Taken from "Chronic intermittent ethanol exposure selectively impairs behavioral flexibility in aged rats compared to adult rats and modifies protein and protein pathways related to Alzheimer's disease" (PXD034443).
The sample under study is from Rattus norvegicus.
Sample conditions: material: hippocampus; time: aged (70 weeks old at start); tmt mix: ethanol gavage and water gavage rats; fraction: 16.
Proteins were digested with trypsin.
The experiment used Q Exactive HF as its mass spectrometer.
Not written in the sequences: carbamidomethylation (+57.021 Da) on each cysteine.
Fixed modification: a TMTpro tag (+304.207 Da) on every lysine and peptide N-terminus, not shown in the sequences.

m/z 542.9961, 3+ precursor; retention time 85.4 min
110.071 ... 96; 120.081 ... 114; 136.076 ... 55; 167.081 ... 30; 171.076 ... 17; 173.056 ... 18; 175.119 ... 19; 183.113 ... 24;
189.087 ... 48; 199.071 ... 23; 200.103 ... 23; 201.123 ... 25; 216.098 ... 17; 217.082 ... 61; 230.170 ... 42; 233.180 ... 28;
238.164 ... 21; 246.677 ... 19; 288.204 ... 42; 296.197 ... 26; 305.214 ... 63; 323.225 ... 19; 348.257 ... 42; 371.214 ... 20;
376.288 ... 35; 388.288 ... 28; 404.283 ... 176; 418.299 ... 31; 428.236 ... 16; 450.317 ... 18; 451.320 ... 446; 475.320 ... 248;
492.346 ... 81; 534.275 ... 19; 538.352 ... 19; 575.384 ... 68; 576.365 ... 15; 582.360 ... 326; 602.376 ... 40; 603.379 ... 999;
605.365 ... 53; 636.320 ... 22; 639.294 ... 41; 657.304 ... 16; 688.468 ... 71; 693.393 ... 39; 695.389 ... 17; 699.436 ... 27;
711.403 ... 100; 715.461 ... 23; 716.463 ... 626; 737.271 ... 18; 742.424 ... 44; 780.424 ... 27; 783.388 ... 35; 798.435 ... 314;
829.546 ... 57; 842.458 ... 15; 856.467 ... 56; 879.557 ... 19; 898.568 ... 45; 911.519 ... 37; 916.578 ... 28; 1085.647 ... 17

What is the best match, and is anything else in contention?
VAQLLSEMK
Probability: 99%
Alternative assignments: nothing close

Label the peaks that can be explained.
* 183.113 = int. LS-H2O
* 189.087 = int. SE-CO
* 199.071 = int. SE-H2O
* 200.103 = int. AQ
* 201.123 = int. LS
* 217.082 = int. SE
* 305.214 = intact tag
* 376.288 = a(1)
* 404.283 = b(1)
* 451.320 = y(1)
* 475.320 = b(2)
* 575.384 = a(3)
* 582.360 = y(2)
* 603.379 = b(3)
* 688.468 = a(4)
* 693.393 = y(3)-H2O
* 699.436 = b(4)-NH3
* 711.403 = y(3)
* 716.463 = b(4)
* 780.424 = y(4)-H2O
* 798.435 = y(4)
* 829.546 = b(5)
* 898.568 = b(6)-H2O
* 911.519 = y(5)
* 916.578 = b(6)

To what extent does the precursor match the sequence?
The theoretical m/z is 542.9963, which gives an error of -0.4 ppm.

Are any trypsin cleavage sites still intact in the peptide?
Zero.

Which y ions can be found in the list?
y1, y2, y3, y4 and y5.